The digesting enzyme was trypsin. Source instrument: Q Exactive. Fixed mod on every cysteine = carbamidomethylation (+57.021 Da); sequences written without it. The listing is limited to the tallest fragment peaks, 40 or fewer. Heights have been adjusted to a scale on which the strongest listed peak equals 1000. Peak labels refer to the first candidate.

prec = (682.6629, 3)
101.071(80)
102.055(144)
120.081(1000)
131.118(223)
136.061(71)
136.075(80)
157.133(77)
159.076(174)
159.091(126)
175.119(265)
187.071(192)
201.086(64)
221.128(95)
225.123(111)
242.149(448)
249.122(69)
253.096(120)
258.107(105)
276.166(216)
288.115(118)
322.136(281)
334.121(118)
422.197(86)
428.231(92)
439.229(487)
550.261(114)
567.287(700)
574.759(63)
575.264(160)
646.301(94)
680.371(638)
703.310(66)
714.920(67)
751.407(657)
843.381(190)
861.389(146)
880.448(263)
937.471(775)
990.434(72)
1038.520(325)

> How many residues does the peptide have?
It contains 18 residues.

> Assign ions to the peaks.
120.081 is Imm-F; 937.471 is y(8); 567.287 is y(4); 751.407 is y(6); 680.371 is y(5); 439.229 is y(3); 242.149 is b(2); 1038.520 is y(9); 175.119 is y(1); 880.448 is y(7); 276.166 is y(2); 187.071 is int. GE; 843.381 is b(8)-H2O; 159.076 is int. GT; 575.264 is b(4); 861.389 is b(8); 102.055 is Imm-E; 159.091 is Imm-W; 334.121 is int. WM[Oxidation]; 550.261 is y(4)-NH3; 225.123 is b(2)-NH3; 258.107 is int. GEA; 221.128 is int. TF-CO; 646.301 is b(5); 428.231 is b(3); 101.071 is Imm-Q; 136.075 is Imm-Y; 249.122 is int. TF; 201.086 is int. EA

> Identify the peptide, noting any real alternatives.
1. LQWM[Oxidation]AGGTFTGEALQYTR - 99%

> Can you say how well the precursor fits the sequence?
Error -0.4 ppm vs. calculated m/z 682.6632.